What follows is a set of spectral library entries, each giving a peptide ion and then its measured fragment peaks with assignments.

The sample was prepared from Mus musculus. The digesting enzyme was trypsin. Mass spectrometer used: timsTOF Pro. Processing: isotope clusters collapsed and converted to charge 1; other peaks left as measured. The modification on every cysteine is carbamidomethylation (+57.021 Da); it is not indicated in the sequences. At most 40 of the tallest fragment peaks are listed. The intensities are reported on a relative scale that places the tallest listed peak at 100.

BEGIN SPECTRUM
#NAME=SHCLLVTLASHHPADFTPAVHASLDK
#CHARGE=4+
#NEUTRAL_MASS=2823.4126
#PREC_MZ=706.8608
peak                   m/z                    relative abundance (%) Annotation
===========================================================================================
1                      937.507                100                    y9
2                      670.350                41                     y6
3                      1639.793               34                     b15
4                      1869.912               33                     b17-H2O
5                      533.289                29                     y5
6                      2824.425               29                     precursor
7                      1468.745               24                     y14
8                      769.418                21                     y7
9                      611.299                18                     b5
10                     498.208                17                     b4
11                     1356.687               17                     b12
12                     1900.916               16                     y18
13                     840.455                16                     y8
14                     2115.065               15                     y20
15                     1786.870               14                     b16
16                     994.522                14
17                     385.126                13                     b3
18                     2214.131               12                     y21
19                     1938.953               12
20                     1070.480               11
21                     793.412                11                     b7-H2O
22                     746.391                11
23                     1415.597               10
24                     462.264                10                     y4
25                     510.261                10
26                     1888.928               10
27                     1123.538               9
28                     1742.873               9                      y16
29                     563.295                9                      int PAVHAS
30                     1414.227               9
31                     2328.216               9
32                     711.367                8
33                     1185.622               8                      y11
34                     1169.530               8
35                     582.287                8
36                     1450.719               8                      y14-H2O
37                     1890.903               8
38                     710.361                7                      b6
39                     488.257                7
40                     262.140                7                      y2
END SPECTRUM
Probability correct: 99%

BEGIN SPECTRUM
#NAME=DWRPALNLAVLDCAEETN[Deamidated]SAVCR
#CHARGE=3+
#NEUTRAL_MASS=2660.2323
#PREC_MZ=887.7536
peak                   m/z                    relative abundance (%) Annotation
===========================================================================================
1                      808.361                100                    y7
2                      1136.620               94                     b10
3                      707.312                73                     y6
4                      1037.551               70                     b9
5                      1066.446               69                     y9
6                      937.407                49                     y8
7                      853.425                30                     b7
8                      967.516                28
9                      505.251                26                     y4
10                     1138.486               23
11                     1364.725               20                     b12
12                     1249.708               19                     b11
13                     1595.795               17                     b14
14                     335.149                16                     y2
15                     2665.232               16
16                     1626.773               15
17                     593.285                14
18                     952.467                14
19                     1434.740               13
20                     863.416                13
21                     592.291                13                     y5
22                     2646.211               13
23                     1479.772               12
24                     862.931                12                     b15++
25                     483.757                12                     b8++
26                     1504.793               10
27                     1934.899               10
28                     927.958                10
29                     928.448                10
30                     882.415                10
31                     1298.505               9
32                     534.232                9
33                     1708.797               9
34                     739.388                9                      b6
35                     790.348                8                      y7-H2O
36                     2155.991               8
37                     1434.543               8
38                     1910.919               8
39                     763.815                8
40                     817.343                7
END SPECTRUM
Probability correct: 99%